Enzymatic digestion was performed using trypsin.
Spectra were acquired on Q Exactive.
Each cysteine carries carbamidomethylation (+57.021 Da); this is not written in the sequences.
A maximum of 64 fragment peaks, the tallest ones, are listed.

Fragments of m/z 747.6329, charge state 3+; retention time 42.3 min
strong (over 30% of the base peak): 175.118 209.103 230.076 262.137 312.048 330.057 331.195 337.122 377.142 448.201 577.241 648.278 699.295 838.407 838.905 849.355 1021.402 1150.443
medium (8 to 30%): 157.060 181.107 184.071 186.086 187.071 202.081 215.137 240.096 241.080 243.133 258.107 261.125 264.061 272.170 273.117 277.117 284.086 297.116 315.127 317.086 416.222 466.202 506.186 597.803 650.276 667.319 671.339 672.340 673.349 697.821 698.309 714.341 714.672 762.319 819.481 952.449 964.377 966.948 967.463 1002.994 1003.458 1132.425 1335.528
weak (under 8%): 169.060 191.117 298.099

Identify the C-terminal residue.
Lysine (K)

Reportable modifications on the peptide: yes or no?
The answer is no.

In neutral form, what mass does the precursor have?
First m/z − 1.00728, then × 3: 2239.877 Da.

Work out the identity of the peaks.
m/z 1021.40: y_10
m/z 448.20: y_4
m/z 849.36: y_8
m/z 1150.44: y_11
m/z 377.14: b_3
m/z 230.08: b_2
m/z 648.28: y_6
m/z 262.14: y_2
m/z 577.24: y_5
m/z 964.38: y_9
m/z 506.19: b_4
m/z 1335.53: y_13
m/z 1132.43: y_11-H2O
m/z 202.08: a_2
m/z 762.32: y_7
m/z 297.12: int EQG-H2O
m/z 258.11: int AEG
m/z 240.10: int AEG-H2O
m/z 315.13: int EQG
m/z 273.12: int QGS

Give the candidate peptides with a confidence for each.
NDFEQGSQGQEGDSNAEGEDK
Chance of being right: 99%

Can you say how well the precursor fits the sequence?
theoretical_mz=747.6319; error=+1.4 ppm.

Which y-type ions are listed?
y2, y4, y5, y6, y7, y8, y9, y10, y11 and y13.